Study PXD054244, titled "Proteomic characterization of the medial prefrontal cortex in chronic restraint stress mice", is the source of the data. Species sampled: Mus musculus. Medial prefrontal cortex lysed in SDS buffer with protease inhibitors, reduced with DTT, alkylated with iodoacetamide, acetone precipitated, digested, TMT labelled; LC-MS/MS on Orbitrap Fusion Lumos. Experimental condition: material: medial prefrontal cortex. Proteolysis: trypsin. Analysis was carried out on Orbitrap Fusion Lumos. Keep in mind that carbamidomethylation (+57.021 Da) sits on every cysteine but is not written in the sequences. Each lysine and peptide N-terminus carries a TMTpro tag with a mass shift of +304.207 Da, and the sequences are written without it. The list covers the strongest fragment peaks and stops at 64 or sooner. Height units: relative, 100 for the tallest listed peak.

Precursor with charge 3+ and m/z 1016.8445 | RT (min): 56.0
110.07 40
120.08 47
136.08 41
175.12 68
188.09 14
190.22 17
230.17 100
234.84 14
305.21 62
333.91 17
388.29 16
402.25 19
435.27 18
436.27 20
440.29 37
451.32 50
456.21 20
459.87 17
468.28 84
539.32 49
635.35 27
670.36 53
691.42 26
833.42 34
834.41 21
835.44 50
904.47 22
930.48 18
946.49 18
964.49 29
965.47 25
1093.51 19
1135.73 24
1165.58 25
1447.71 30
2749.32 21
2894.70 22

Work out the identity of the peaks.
{"175.12": "y1", "435.27": "y3", "635.35": "y5", "835.44": "y7", "964.49": "y8", "1093.51": "y9", "468.28": "b1", "539.32": "b2", "670.36": "b3", "833.42": "b4", "946.49": "b5", "440.29": "a1", "120.08": "immonium F", "136.08": "immonium Y", "305.21": "cleaved tag"}

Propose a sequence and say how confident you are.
{"YAMYLEDEGKFEEAEAEFIR": "99%"}